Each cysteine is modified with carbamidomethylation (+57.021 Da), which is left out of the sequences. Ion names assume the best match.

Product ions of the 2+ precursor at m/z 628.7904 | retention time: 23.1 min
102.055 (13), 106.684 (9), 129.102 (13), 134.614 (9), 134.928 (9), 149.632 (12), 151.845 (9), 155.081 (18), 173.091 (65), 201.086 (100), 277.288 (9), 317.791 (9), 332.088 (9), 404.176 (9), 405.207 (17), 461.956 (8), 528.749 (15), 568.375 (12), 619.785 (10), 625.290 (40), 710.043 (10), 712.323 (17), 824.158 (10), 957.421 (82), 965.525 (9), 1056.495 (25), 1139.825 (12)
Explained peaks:
405.207  y5
625.290  y7 +GY
712.323  y8 +S
957.421  y11 +GST
1056.495  y12 +V
528.749  y12^2
201.086  b2 +AE
129.102  y1-H2O
173.091  a2
619.785  precursor-H2O^2
102.055  immonium E
Peptide matches:
* AEVGSTSGYGSGGK - 0.90
Mods: none | Chemical formula: C51H81N15O22 | Calculated mass: 1255.5681 Da | Precursor error: -1.4 ppm | Bonds covered: 5 of 13 | Taxon: Brugia malayi | Residues whose order the peaks leave open: A1-E2, G4-T6, G8-Y9, G10-K14

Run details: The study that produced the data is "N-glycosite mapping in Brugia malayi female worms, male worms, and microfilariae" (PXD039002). Derived from Brugia malayi. Sample details: material: whole worms; time: adult female; treatment: PNGase F deglycosylation in 18O water; extract: total tryptic peptides (no enrichment). Peptides were produced with trypsin as the protease. Instrument: Q Exactive, HCD.